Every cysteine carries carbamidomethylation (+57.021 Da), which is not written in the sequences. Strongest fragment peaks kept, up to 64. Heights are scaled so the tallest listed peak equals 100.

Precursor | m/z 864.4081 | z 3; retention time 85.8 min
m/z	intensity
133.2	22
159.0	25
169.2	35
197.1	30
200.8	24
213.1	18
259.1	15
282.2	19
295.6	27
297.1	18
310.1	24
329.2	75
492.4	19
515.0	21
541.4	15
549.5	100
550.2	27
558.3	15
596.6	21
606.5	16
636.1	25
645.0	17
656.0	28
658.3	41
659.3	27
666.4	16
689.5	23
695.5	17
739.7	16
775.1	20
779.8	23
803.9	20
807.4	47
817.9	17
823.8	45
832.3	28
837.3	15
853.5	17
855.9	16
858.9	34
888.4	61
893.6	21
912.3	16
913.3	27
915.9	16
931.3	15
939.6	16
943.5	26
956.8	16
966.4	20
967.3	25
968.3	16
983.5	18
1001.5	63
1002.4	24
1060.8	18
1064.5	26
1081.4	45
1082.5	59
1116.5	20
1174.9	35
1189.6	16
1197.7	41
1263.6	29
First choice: (+43.01)-AWHETYGLPVLVTNCSNNYGPR
Estimated confidence: toss-up
Precursor neutral mass: 2590.202 Da
Assigned peaks:
329.2	y3
807.4	y7
967.3	y8
1081.4	y9
541.4	y9++
888.4	b7
1001.5	b8
1197.7	b10
656.0	b11++
1064.5	y9-NH3
983.5	b8-H2O
803.9	b14-H2O++
492.4	y4 or b8-H2O++
159.0	Imm-W
968.3	y8 iso1
1002.4	b8 iso1

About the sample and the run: Species sampled: Methylorubrum extorquens PA1. The study examines how rare-earth elements such as La3+ regulate methanol dehydrogenases and other proteins in the phyllosphere bacterium Methylobacterium extorquens PA1. Proteomes of bacteria recovered from Arabidopsis thaliana leaves (in planta) were compared with those of bacteria grown on plates, and La3+-regulated proteins were identified in defined media. For digestion, trypsin was used. The mass spectrometer used was Orbitrap Fusion, with HCD as the fragmentation method. Fragment m/z values are accurate only to about 0.5.